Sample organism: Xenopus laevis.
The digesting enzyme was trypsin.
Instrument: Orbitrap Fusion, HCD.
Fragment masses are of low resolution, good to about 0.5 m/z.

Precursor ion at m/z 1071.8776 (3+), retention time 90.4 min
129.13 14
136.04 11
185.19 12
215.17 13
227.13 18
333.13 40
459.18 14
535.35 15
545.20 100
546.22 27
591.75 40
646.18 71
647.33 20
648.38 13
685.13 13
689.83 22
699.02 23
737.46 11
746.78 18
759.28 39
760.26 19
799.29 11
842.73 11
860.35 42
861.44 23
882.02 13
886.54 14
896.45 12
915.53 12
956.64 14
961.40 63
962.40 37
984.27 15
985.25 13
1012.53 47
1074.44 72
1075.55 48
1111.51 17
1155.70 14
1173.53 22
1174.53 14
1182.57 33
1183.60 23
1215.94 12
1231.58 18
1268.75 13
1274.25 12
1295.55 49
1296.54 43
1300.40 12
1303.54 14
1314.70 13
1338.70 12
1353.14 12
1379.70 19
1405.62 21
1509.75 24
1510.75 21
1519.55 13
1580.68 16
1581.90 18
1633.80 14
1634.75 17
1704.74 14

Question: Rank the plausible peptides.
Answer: TRSNPENNVGLITLANNCEVLTTLTPDTGR, 99%

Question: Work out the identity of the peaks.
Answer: 333.13 is y3 | 545.20 is y5 | 646.18 is y6 | 759.28 is y7 | 860.35 is y8 | 961.40 is y9 | 1074.44 is y10 | 1173.53 is y11 | 1405.62 is y13 | 1519.55 is y14 | 1633.80 is y15 | 1704.74 is y16 | 459.18 is b4 | 685.13 is b6 | 799.29 is b7 | 535.35 is b10^2+ | 1182.57 is b11 | 591.75 is b11^2+ | 1295.55 is b12 | 699.02 is b13^2+ | 1509.75 is b14 | 1580.68 is b15 | 956.64 is b18^2+ | 1379.70 is b13-NH3 | 546.22 is y5 isotope | 647.33 is y6 isotope | 760.26 is y7 isotope | 861.44 is y8 isotope | 962.40 is y9 isotope | 1075.55 is y10 isotope | 1174.53 is y11 isotope | 1183.60 is b11 isotope | 1296.54 is b12 isotope | 1510.75 is b14 isotope | 1634.75 is y15 isotope